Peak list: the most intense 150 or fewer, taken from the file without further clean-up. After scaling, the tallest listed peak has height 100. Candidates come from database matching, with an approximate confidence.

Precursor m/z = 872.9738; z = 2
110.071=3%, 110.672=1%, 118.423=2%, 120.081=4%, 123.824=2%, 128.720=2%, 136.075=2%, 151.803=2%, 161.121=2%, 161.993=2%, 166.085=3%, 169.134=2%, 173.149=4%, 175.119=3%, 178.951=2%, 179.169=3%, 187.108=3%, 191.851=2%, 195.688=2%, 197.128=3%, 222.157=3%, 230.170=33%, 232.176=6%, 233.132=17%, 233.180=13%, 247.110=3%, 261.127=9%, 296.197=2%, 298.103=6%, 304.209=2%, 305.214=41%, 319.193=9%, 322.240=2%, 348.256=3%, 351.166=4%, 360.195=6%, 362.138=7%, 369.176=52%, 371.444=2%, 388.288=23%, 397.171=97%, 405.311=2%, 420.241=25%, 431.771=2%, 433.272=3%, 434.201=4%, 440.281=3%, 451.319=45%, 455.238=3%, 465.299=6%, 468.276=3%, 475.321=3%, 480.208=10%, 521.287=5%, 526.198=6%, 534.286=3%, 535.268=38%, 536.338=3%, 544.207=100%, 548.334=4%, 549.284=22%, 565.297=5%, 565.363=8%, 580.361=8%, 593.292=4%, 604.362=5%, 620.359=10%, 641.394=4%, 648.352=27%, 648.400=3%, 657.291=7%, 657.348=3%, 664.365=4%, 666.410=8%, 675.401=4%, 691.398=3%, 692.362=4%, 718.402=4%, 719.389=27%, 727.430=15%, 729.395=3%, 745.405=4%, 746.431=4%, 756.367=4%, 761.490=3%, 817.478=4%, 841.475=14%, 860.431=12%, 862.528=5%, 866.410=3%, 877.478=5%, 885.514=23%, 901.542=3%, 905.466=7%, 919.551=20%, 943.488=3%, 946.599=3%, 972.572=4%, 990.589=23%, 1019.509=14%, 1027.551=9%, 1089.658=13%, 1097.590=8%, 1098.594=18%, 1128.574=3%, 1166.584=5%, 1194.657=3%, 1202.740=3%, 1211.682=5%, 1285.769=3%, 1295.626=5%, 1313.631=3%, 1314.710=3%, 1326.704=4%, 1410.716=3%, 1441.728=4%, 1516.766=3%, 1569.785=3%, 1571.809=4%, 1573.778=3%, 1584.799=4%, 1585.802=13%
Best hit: [+304.2071]-DEVPDPFW[+3.9949]K[+304.2071], probability 90%
Molecular formula: C69[13C]14H123N13[15N]4O23
Monoisotopic mass: 1743.9329 Da
Matched intensity: 21%
Fragment annotation: 451.319 -> y1; 305.214 -> cleaved tag; 648.352 -> b3; 420.241 -> b1; 885.514 -> y4; 549.284 -> b2; 860.431 -> b5; 620.359 -> a3; 1097.590 -> y6; 521.287 -> a2; 641.394 -> y2; 120.081 -> immonium F; 745.405 -> b4

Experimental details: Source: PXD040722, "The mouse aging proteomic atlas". Source species: Mus musculus. Sample conditions: strain: C57BL/6J; genotype: wild type; mixed in run: ages 6, 15, 24 and 30 months. The peptides come from proteins digested with trypsin. The measurements were made on Orbitrap Fusion Lumos.